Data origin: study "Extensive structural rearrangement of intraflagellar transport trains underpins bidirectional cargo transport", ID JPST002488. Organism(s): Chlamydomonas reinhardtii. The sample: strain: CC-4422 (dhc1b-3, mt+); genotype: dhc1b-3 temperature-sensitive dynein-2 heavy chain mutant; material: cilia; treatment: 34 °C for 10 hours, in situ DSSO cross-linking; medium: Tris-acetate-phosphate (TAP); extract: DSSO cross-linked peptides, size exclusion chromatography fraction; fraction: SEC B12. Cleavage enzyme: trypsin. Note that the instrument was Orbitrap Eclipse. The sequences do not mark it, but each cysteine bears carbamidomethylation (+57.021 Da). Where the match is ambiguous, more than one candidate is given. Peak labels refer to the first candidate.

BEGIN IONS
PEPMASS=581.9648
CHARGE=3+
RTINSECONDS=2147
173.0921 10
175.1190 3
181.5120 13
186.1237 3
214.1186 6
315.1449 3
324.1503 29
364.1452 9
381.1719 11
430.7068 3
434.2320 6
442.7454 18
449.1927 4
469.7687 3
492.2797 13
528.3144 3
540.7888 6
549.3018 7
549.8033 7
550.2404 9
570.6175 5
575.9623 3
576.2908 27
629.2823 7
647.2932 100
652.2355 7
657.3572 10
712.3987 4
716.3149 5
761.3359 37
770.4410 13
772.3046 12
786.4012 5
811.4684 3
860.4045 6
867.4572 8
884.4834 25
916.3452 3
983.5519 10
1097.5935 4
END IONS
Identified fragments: {"175.12": "y1", "449.19": "y3", "550.24": "y4", "647.29": "y5", "324.15": "y5²⁺", "761.34": "y6", "381.17": "y6²⁺", "860.40": "y7", "430.71": "y7²⁺", "786.40": "y13²⁺", "173.09": "b2", "528.31": "b5", "657.36": "b6", "770.44": "b7", "884.48": "b8", "442.75": "b8²⁺", "983.55": "b9", "492.28": "b9²⁺", "1097.59": "b10", "549.30": "b10²⁺", "629.28": "y5-H2O", "315.14": "y5-H2O²⁺", "867.46": "b8-NH3", "434.23": "b8-NH3²⁺", "540.79": "b10-NH3²⁺", "575.96": "p-H2O³⁺", "576.29": "p-NH3³⁺", "186.12": "internal-NV-CO", "214.12": "internal-NV", "549.80": "b10²⁺ M+1"}
Assignment: TANKLEINVNPTCNR
Reliability: 0.99
Modified residues: only the fixed ones; Chemical formula: C71H122N24O25S; Monoisotopic mass: 1742.8734 Da; From protein: Pherophorin domain-containing protein (CHLRE_17g696700v5, A0A2K3CNM5); Protein's organism: Chlamydomonas reinhardtii